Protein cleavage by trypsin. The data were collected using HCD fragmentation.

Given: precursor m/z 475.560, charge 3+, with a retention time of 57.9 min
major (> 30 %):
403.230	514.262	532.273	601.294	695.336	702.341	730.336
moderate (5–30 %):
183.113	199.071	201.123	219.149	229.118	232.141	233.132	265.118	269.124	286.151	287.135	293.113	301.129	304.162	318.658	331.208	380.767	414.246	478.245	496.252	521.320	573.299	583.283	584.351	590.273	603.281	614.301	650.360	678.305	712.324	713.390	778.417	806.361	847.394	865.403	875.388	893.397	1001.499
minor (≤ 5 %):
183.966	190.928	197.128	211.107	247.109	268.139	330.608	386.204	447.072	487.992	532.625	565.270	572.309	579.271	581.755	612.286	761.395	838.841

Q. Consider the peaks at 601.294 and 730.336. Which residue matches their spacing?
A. Subtraction gives 129.042, which matches the residue mass of glutamate (E) (129.043).

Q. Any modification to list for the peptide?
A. No modifications to list.

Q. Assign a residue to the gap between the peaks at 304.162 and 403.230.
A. Delta = 99.068; match: valine (V) (residue mass 99.068).

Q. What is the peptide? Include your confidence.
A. ERIDSEYEVER - confident, 99%

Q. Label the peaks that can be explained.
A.
201.123	internal ID-CO
229.118	internal ID
265.118	internal EY-CO
268.139	b_2-H2O
269.124	b_2-NH3
286.151	b_2
287.135	y_2-NH3
293.113	internal EY
304.162	y_2
386.204	y_3-NH3
403.230	y_3
496.252	b_4-H2O
514.262	b_4
532.273	y_4
573.299	a_5
583.283	b_5-H2O
601.294	b_5
678.305	y_5-NH3
695.336	y_5
702.341	a_6
712.324	b_6-H2O
730.336	b_6
806.361	y_6-H2O
865.403	a_7
875.388	b_7-H2O
893.397	b_7

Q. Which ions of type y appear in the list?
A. y2, y3, y4 and y5.